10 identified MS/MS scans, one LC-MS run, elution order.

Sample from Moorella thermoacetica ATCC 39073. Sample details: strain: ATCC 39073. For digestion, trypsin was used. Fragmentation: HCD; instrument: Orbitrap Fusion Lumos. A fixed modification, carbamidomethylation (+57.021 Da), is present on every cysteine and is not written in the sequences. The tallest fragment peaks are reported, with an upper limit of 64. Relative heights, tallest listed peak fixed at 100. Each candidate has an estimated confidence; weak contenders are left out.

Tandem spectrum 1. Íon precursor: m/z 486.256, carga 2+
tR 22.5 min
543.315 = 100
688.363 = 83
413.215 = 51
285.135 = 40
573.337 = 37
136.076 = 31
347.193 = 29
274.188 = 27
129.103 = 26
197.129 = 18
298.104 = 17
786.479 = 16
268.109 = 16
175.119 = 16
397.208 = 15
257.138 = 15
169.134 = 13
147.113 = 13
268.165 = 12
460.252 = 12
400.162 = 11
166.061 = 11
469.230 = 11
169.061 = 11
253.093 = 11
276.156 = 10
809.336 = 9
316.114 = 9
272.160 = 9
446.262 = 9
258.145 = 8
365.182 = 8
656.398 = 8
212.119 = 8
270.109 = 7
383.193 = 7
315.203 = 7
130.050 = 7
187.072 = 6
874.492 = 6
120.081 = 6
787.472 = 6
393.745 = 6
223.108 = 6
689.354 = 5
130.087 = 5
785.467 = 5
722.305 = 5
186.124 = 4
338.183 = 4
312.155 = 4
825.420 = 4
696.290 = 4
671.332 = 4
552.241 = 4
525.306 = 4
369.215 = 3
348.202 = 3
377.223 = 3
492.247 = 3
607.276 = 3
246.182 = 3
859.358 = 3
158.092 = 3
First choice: EGEIPVAEK 99%
Modifications: none | Matched intensity: 34% | Precursor neutral mass: 970.497 Da | Residues whose order the peaks leave open: E1-G2
Fragment ions: 543.315 -> y5, 347.193 -> y3, 129.103 -> y1-18, 298.104 -> b3-18, 397.208 -> int. GEIP, 147.113 -> y1, 268.165 -> int. PVA, 169.061 -> b2-18, 276.156 -> y2, 316.114 -> b3, 272.160 -> y5^2, 446.262 -> y4, 258.145 -> y2-18, 656.398 -> y6, 187.072 -> b2, 130.087 -> y1-17, 525.306 -> y5-18
Another precursor seems to contribute: FHDLGEVR (2+, m/z 486.75): 175.119 -> y1, 274.188 -> y2, 285.135 -> b2, 400.162 -> b3, 460.252 -> y4, 573.337 -> y5, 688.363 -> y6, 825.420 -> y7

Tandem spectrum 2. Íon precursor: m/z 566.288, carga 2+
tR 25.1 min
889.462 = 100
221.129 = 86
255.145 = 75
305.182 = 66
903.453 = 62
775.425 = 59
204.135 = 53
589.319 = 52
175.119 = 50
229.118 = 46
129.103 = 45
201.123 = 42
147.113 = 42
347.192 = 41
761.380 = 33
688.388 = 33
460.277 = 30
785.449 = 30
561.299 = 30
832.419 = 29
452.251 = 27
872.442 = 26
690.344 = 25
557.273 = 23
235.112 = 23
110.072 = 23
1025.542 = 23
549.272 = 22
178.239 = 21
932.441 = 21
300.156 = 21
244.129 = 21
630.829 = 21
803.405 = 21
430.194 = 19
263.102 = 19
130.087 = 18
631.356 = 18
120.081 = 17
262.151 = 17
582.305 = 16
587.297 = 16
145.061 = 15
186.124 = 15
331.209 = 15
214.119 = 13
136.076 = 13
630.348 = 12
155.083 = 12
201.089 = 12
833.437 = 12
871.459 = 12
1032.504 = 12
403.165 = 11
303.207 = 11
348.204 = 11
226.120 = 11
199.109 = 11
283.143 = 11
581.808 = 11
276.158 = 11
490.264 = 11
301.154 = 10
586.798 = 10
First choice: VEAAAEASLDR 99%
Modifications: none | Matched intensity: 22% | Precursor neutral mass: 1130.561 Da | Residues whose order the peaks leave open: S8-D10
Fragment ions: 903.453 -> y9, 175.119 -> y1, 229.118 -> b2, 201.123 -> a2, 761.380 -> y7, 561.299 -> y5, 832.419 -> y8, 690.344 -> y6, 300.156 -> b3, 214.119 -> int. AAA, 1032.504 -> y10, 490.264 -> y4
Another precursor seems to contribute: SGVNSVEIAEK (2+, m/z 566.80): 145.061 -> b2, 147.113 -> y1, 244.129 -> b3, 276.158 -> y2, 347.192 -> y3, 460.277 -> y4, 589.319 -> y5, 688.388 -> y6, 775.425 -> y7, 889.462 -> y8

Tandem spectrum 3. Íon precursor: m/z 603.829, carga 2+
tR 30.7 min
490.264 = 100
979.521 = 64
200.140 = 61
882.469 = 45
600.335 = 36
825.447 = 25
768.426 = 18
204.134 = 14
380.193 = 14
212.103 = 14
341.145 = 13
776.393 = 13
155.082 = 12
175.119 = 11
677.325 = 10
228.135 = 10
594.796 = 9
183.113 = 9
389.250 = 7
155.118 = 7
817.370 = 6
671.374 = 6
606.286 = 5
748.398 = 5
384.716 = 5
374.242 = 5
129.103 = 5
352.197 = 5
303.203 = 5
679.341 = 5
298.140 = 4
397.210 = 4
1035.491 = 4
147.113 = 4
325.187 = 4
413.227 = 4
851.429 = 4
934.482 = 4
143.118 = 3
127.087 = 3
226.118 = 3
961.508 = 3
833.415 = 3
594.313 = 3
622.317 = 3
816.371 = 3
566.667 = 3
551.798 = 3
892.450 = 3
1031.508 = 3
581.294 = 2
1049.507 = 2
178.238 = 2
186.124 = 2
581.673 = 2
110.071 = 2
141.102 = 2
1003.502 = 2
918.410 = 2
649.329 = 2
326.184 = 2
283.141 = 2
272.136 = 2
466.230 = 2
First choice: NLPGGPAPEAVGK 99%
Modifications: none | Matched intensity: 75% | Precursor neutral mass: 1205.643 Da | Residues whose order the peaks leave open: N1-L2, P8-E9
Fragment ions: 490.264 -> y11^2, 979.521 -> y11, 200.140 -> a2, 882.469 -> y10, 600.335 -> y6, 825.447 -> y9, 768.426 -> y8, 204.134 -> y2, 380.193 -> int. PGGPA, 212.103 -> int. PGG, 155.082 -> int. PG, 228.135 -> b2, 671.374 -> y7, 384.716 -> y8^2, 374.242 -> y4, 129.103 -> y1-18, 303.203 -> y3, 298.140 -> int. APE, 397.210 -> int. PEAV, 147.113 -> y1, 325.187 -> b3, 413.227 -> y9^2, 127.087 -> int. PG-28, 226.118 -> int. GPA, 961.508 -> y11-18, 833.415 -> b9, 186.124 -> y2-18, 283.141 -> int. GGPA, 466.230 -> int. PAPEA

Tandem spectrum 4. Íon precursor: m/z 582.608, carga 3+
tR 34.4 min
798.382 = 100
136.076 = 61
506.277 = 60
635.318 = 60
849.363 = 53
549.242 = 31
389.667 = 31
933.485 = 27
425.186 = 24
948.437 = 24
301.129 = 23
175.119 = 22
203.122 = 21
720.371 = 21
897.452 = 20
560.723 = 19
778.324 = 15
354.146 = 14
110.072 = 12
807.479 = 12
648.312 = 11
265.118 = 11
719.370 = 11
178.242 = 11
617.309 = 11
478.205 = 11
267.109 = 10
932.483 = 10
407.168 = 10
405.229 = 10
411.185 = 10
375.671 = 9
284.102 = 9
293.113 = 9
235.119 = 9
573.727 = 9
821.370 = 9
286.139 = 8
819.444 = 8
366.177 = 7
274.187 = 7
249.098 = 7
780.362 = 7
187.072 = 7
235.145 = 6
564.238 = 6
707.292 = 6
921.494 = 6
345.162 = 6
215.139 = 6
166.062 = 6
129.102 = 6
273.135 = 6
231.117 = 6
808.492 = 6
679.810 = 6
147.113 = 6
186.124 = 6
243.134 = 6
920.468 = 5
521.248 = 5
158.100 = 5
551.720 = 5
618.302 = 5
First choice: YHPHGDAAVYETMVR 99%
Modifications: none | Matched intensity: 70% | Precursor neutral mass: 1744.802 Da | Residues whose order the peaks leave open: Y1-H2, P3-D6
Fragment ions: 798.382 -> y6, 136.076 -> Y immonium, 506.277 -> y4, 635.318 -> y5, 849.363 -> b8, 549.242 -> int. PHGDAA, 389.667 -> b7^2, 425.186 -> b8^2, 948.437 -> b9, 301.129 -> b2, 175.119 -> y1, 203.122 -> int. MV-28, 897.452 -> y7, 778.324 -> b7, 354.146 -> b6^2, 110.072 -> H immonium, 265.118 -> int. YE-28, 617.309 -> y5-18, 478.205 -> int. PHGDA, 407.168 -> int. PHGD, 405.229 -> y3, 293.113 -> int. YE, 235.119 -> int. HP, 821.370 -> a8, 274.187 -> y2, 780.362 -> y6-18, 187.072 -> int. DA, 707.292 -> b6, 273.135 -> a2, 231.117 -> int. MV

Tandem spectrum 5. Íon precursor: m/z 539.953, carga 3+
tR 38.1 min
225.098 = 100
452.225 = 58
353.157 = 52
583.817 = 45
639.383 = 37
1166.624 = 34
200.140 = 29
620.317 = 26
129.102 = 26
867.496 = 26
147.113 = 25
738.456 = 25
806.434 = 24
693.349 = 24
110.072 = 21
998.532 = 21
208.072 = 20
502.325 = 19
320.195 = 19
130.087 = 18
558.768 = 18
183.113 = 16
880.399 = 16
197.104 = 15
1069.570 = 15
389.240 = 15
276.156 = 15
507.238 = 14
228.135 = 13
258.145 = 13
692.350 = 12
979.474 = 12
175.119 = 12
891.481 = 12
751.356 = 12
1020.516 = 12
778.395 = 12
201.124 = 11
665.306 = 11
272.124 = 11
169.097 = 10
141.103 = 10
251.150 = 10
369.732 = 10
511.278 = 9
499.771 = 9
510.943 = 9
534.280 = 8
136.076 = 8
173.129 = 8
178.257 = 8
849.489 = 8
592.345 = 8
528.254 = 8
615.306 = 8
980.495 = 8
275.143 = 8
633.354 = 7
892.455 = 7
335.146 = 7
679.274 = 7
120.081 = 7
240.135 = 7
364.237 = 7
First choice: SHQVPAMEVHLIEK 99%
Modifications: none | Matched intensity: 77% | Precursor neutral mass: 1616.837 Da | Residues whose order the peaks leave open: none
Fragment ions: 225.098 -> b2, 452.225 -> b4, 353.157 -> b3, 583.817 -> y10^2, 639.383 -> y5, 1166.624 -> y10, 200.140 -> int. QV-28, 620.317 -> b6, 129.102 -> y1-18, 867.496 -> y7, 147.113 -> y1, 738.456 -> y6, 110.072 -> H immonium, 998.532 -> y8, 502.325 -> y4, 320.195 -> y5^2, 130.087 -> y1-17, 558.768 -> b10^2, 880.399 -> b8, 197.104 -> a2, 1069.570 -> y9, 389.240 -> y3, 276.156 -> y2, 228.135 -> int. QV, 258.145 -> y2-18, 979.474 -> b9, 751.356 -> b7, 665.306 -> int. PAMEVH, 169.097 -> int. PA, 141.103 -> int. PA-28, 251.150 -> int. HL, 369.732 -> y6^2, 511.278 -> y13^3+i, 499.771 -> y8^2, 510.943 -> y13^3, 534.280 -> precursor-17^3, 849.489 -> y7-18, 615.306 -> b11^2, 275.143 -> b5^2, 633.354 -> y11^2, 335.146 -> b3-18, 364.237 -> int. HLI

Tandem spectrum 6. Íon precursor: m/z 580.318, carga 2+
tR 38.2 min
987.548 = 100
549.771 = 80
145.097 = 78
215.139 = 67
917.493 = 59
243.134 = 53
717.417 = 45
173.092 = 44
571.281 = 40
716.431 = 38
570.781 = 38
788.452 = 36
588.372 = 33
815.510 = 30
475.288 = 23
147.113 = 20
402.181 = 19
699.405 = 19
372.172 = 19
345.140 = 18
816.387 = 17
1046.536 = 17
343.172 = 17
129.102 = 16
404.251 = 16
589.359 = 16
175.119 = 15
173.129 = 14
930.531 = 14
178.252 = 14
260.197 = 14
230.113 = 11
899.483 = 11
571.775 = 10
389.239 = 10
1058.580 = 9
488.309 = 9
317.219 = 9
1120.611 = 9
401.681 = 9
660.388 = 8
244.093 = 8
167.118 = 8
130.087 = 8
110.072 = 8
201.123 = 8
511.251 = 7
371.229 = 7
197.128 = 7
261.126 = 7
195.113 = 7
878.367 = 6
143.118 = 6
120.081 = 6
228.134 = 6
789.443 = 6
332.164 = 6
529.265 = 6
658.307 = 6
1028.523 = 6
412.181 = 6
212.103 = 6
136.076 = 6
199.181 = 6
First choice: TAGDVQLASGLK 99%
Modifications: none | Matched intensity: 38% | Precursor neutral mass: 1158.621 Da | Residues whose order the peaks leave open: none
Fragment ions: 987.548 -> y10, 145.097 -> a2, 173.092 -> b2, 716.431 -> y7, 588.372 -> y6, 475.288 -> y5, 147.113 -> y1, 699.405 -> y7-17, 345.140 -> b4, 129.102 -> y1-18, 404.251 -> y4, 930.531 -> y9, 260.197 -> y2, 230.113 -> b3, 1058.580 -> y11, 317.219 -> y3, 244.093 -> int. AGD, 130.087 -> y1-17, 212.103 -> b3-18

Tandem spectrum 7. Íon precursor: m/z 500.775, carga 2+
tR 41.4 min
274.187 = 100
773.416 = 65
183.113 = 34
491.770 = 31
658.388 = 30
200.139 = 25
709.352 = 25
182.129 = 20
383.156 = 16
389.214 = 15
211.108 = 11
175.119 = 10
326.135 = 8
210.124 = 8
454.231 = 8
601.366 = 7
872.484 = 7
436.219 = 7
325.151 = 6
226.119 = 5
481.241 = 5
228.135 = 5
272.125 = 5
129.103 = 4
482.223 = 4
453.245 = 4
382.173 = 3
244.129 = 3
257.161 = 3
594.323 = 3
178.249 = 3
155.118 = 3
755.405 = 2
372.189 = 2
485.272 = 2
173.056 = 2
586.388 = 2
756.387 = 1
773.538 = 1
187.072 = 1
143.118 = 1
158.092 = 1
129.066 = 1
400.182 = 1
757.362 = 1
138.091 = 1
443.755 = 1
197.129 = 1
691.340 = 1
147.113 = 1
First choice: QVDGVLDVR 99%
Modifications: none | Matched intensity: 80% | Precursor neutral mass: 999.535 Da | Residues whose order the peaks leave open: V5-L6
Fragment ions: 274.187 -> y2, 773.416 -> y7, 491.770 -> precursor-18^2, 658.388 -> y6, 200.139 -> a2, 709.352 -> b7-18, 383.156 -> b4-17, 389.214 -> y3, 211.108 -> b2-17, 175.119 -> y1, 326.135 -> b3-17, 210.124 -> b2-18, 601.366 -> y5, 872.484 -> y8, 325.151 -> b3-18, 481.241 -> b5-18, 228.135 -> b2, 272.125 -> int. VDG, 482.223 -> b5-17, 382.173 -> b4-18, 257.161 -> y2-17, 594.323 -> b6-18, 755.405 -> y7-18, 372.189 -> y3-17, 485.272 -> y4-17, 173.056 -> int. DG, 756.387 -> y7-17, 158.092 -> y1-17, 400.182 -> b4

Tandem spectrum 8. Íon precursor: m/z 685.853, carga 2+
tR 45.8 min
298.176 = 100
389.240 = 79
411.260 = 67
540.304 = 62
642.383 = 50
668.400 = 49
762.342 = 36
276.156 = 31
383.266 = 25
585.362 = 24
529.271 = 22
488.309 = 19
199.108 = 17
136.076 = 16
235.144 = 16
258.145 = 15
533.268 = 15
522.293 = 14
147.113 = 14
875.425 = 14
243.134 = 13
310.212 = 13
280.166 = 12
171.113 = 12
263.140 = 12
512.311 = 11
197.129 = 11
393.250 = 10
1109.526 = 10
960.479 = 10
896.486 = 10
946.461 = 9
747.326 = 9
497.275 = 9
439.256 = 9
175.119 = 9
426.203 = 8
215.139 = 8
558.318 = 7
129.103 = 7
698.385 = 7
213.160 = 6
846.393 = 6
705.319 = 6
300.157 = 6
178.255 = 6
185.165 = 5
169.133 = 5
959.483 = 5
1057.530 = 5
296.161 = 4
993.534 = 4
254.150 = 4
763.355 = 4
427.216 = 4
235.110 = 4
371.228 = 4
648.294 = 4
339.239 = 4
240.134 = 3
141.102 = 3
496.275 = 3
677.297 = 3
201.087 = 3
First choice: LEAPPTPLETM(ox)R 90%
Modifications: oxidation on M11 | Matched intensity: 10% | Precursor neutral mass: 1369.691 Da | Residues whose order the peaks leave open: L1-E2, P5-M11
Fragment ions: 529.271 -> y9^2, 243.134 -> b2, 960.479 -> y8, 896.486 -> y8-64, 497.275 -> y9-64^2, 175.119 -> y1, 215.139 -> a2, 698.385 -> y6-64, 1057.530 -> y9, 296.161 -> b3-18, 993.534 -> y9-64
Another precursor seems to contribute: AEVILVSGSPEDR (2+, m/z 686.36): 201.087 -> b2, 300.157 -> b3, 747.326 -> y7, 846.393 -> y8, 959.483 -> y9

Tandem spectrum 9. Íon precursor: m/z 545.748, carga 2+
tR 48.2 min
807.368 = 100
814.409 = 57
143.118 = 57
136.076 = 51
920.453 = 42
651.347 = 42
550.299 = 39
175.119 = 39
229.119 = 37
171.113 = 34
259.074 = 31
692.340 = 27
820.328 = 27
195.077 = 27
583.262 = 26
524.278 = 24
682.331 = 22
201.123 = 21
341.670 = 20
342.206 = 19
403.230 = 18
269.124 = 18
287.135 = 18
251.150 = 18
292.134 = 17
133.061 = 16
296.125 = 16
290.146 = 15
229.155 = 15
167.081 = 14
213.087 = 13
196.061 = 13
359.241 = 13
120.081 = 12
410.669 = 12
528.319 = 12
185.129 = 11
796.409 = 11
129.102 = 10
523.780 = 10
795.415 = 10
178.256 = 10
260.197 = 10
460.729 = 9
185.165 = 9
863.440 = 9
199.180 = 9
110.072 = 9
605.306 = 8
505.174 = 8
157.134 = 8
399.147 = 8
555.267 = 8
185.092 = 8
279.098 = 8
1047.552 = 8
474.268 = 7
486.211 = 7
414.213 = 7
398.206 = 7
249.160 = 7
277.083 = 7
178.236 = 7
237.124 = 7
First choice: EM(ox)YTFIDR 99%
Modifications: oxidation on M2 | Matched intensity: 27% | Precursor neutral mass: 1089.481 Da | Residues whose order the peaks leave open: E1-M2
Fragment ions: 814.409 -> y6, 136.076 -> Y immonium, 651.347 -> y5, 550.299 -> y4, 175.119 -> y1, 259.074 -> b2-18, 403.230 -> y3, 290.146 -> y2, 213.087 -> b2-64, 120.081 -> F immonium, 277.083 -> b2

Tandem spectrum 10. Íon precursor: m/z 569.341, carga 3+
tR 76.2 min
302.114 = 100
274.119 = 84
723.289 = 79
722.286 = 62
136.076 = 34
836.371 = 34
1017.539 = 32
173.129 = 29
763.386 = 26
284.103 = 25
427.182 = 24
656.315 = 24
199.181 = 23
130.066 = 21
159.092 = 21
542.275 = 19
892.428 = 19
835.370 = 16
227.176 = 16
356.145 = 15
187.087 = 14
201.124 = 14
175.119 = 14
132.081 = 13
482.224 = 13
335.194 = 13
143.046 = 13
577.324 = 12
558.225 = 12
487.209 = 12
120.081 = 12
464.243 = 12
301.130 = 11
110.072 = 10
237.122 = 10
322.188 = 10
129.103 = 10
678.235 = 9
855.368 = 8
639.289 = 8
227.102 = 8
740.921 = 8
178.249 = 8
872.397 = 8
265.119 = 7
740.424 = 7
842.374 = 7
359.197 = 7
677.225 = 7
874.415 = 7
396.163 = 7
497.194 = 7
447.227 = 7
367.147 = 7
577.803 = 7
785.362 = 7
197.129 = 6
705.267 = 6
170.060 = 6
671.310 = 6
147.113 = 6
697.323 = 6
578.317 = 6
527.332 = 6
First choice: LLLLVHPTYEGVVPR 90%
Modifications: none | Matched intensity: 14% | Precursor neutral mass: 1705.001 Da | Residues whose order the peaks leave open: L3-V5, P7-E10, G11-P14
Fragment ions: 136.076 -> Y immonium, 1017.539 -> y9, 199.181 -> a2, 227.176 -> b2, 175.119 -> y1, 110.072 -> H immonium, 740.921 -> y13^2+i, 740.424 -> y13^2, 577.803 -> y10^2, 527.332 -> y5
Another precursor seems to contribute: WYHYWSENGYFR (3+, m/z 569.92): 322.188 -> y2, 487.209 -> b3, 542.275 -> y4, 656.315 -> y5, 785.362 -> y6, 872.397 -> y7